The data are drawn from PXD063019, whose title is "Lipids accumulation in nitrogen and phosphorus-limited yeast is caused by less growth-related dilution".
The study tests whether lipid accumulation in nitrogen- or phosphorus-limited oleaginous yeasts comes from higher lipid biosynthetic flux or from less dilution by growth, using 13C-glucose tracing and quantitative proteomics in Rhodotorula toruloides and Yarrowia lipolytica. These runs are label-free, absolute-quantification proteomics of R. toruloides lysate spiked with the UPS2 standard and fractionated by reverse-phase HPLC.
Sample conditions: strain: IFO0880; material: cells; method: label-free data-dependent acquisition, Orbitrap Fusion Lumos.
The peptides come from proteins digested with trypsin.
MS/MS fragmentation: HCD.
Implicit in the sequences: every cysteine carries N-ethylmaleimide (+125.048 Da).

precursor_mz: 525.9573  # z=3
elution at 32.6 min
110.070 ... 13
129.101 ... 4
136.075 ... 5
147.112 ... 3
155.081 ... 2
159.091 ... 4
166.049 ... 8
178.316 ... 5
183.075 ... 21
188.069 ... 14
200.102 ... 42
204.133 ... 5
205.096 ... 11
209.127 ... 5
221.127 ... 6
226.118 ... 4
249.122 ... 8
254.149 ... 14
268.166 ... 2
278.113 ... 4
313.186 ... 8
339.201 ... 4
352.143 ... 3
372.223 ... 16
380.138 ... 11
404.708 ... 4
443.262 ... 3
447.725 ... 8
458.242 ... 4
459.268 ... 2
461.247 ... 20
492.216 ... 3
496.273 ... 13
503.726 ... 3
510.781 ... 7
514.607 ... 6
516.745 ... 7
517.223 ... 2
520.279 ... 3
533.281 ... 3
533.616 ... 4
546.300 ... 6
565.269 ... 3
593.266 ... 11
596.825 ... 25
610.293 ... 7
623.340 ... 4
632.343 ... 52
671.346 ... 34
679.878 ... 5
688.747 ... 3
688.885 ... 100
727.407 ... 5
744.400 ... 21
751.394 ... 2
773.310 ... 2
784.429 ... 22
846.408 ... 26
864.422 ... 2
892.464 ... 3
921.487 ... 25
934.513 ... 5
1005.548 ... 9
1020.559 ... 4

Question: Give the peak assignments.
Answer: H immonium = 110.070; y1-H2O = 129.101; y1 = 147.112; b2-NH3 = 183.075; b2 = 200.102; y2 = 204.133; internal PAG = 226.118; b3 = 313.186; y4 = 372.223; y5 = 443.262; y10++ = 461.247; y11++ = 510.781; precursor-NH3+++ = 520.279; y12++ = 546.300; y13++ = 596.825; y14-H2O++ = 623.340; y14++ = 632.343; y15-H2O++ = 679.878; y15++ = 688.885; y8 = 727.407; y16-NH3++ = 744.400; y9 = 784.429; y10 = 921.487; b11 = 1005.548; y11 = 1020.559

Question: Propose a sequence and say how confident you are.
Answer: AQLATAVHGGVQAPAGK (0.99)

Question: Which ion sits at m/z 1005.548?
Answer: Peak m/z 1005.548 -> b11: the first 11 residues (AQLATAVHGGV), charge 1+.

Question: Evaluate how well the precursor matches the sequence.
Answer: Using the theoretical m/z of 525.9582, one obtains an error of -1.8 ppm.